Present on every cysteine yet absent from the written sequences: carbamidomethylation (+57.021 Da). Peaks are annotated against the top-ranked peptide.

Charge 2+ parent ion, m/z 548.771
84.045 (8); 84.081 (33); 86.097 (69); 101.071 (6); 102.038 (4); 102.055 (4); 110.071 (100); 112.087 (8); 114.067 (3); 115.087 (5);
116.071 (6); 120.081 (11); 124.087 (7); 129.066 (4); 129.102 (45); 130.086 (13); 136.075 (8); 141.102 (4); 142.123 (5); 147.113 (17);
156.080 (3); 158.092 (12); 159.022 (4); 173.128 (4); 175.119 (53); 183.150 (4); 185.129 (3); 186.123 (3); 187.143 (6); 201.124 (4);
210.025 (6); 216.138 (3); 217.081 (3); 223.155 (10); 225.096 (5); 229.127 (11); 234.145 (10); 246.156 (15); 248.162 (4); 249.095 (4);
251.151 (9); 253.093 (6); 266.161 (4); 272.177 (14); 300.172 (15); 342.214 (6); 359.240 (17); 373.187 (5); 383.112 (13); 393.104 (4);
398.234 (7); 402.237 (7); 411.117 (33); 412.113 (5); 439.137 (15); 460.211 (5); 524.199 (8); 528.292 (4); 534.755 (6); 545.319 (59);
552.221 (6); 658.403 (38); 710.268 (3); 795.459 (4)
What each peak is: imm(L/I) at 86.097, imm(H) at 110.071, imm(R-NH3) at 112.087, y1-NH3 at 158.092, y1 at 175.119, int IA at 185.129, int HL-CO at 223.155, y2-NH3 at 229.127, y2 at 246.156, int HL at 251.151, int LW-CO at 272.177, int LW at 300.172, y3-NH3 at 342.214, y3 at 359.240, y6++ at 398.234, b4 at 439.137, y4-NH3 at 528.292, y4 at 545.319, b5 at 552.221, y5 at 658.403, y6 at 795.459
Putative peptide: M(ox)GD(-h2o)HLWIAR
Estimated probability: 0.90
Alternatives: none close
Modified residues: oxidation on M1 and dehydration on D3 | Formula: C49H73N15O12S | Calculated monoisotopic mass: 1095.5284 Da | Share of listed intensity explained: 58%

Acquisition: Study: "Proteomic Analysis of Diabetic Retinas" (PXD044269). The sample analysed here came from Mus musculus. The sample: strain: C57BL/6J; material: retina; extract: global proteome (no glycan enrichment). Protease used: trypsin. Instrument and fragmentation method: LTQ Orbitrap Velos, HCD.